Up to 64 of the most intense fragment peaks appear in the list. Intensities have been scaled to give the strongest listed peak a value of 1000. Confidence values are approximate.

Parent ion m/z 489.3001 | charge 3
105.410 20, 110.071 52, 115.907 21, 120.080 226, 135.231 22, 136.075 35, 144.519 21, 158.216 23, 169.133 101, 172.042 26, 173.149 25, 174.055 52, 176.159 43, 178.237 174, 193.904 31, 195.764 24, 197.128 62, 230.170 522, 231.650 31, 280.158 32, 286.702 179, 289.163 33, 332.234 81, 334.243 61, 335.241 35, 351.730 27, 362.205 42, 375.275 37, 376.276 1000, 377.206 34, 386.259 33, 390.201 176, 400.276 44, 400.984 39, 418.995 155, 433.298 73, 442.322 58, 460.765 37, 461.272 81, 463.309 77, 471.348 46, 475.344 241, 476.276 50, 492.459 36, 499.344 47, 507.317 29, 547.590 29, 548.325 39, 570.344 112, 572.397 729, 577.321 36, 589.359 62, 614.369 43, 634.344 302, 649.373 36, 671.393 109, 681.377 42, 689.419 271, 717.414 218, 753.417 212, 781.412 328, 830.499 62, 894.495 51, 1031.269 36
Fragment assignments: 120.080 F immonium, 169.133 int PV-CO, 197.128 int PV, 230.170 whole tag, 286.702 y3²⁺, 376.276 y1, 377.206 b1, 475.344 y2, 570.344 b4-CH4SO, 572.397 y3, 577.321 b3, 634.344 b4, 717.414 b5-CH4SO, 753.417 a5, 781.412 b5, 830.499 b6-CH4SO, 894.495 b6
Matches:
1. [TMT6plex]-M[Oxidation]ISGFIPVK[TMT6plex], probability 0.99
Bond coverage: 7 of 8
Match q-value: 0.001
From protein: Pregnancy zone protein-like (PZP, A0ABI7YCX2)
Protein positions: 1394-1402
Taxon: Felis catus

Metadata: Organism(s): Felis catus. Proteolytic enzyme: trypsin. What were the spectra measured on? Orbitrap Fusion Lumos.